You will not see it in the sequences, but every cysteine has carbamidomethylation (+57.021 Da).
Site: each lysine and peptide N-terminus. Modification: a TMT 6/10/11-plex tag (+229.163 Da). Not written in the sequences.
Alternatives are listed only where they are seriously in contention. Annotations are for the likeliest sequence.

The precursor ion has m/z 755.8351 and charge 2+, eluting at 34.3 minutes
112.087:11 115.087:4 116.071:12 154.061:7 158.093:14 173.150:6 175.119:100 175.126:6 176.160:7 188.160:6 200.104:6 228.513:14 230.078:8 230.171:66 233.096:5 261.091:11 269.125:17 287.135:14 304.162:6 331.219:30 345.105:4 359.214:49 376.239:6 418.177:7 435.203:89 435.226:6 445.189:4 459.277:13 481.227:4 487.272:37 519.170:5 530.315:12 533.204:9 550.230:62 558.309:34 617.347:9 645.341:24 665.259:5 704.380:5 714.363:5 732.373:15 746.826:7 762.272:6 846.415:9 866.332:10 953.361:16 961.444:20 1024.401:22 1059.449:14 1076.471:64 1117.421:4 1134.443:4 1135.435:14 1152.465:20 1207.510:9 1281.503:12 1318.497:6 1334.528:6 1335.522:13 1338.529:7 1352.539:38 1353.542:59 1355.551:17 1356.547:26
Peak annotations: y1 +R (175.119), y2 +E (304.162), y3 +M (435.203), y4 +D (550.230), y5 +D (665.259), y7 +SN (866.332), y8 +S (953.361), y9 +A (1024.401), y10 +Q (1152.465), b1 +E (359.214), b2 +Q (487.272), b3 +A (558.309), b4 +S (645.341), b5 +S (732.373), b6 +N (846.415), b7 +D (961.444), b8 +D (1076.471), b9 +M (1207.510), y1-NH3 (158.093), y2-NH3 (287.135), y3-NH3 (418.177), y4-NH3 (533.204), y6-NH3 (762.272), y10-H2O (1134.443), y10-NH3 (1135.435), b5-H2O (714.363), b8-NH3 (1059.449), a1 (331.219), a2 (459.277), a3 (530.315), a4 (617.347), a5 (704.380), p-H2O++ (746.826), internal-QA (200.104), internal-ND (230.078), internal-ME-CO (233.096), internal-ME (261.091), internal-NDD (345.105), immonium R-NH3 (112.087), intact tag (230.171)
Shortlist:
1. EQASSNDDMER - very high, 99%
Modifications: only the fixed ones
Calculated mass: 1509.6568 Da
Error: -0.8 ppm
Share of listed intensity explained: 75%
Backbone bonds with an ion: 10 of 10
Source protein: Trehalose-phosphatase (TPS2, P31688)
Taxon: Saccharomyces cerevisiae
Neutral mass: 1509.656 Da

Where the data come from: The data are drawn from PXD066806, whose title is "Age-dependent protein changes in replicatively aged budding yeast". organism=Saccharomyces cerevisiae. Nuclei isolated with a kit, bead-beaten in urea buffer, reduced, alkylated, methanol/chloroform precipitated, trypsin digested, C18 desalted, TMT labelled and pooled; nano C18 LC, 2 h gradient, Q Exactive HF-X, HCD MS2. Recorded for this sample: strain: BY4743 (diploid); material: isolated nuclei. The digest was prepared with trypsin.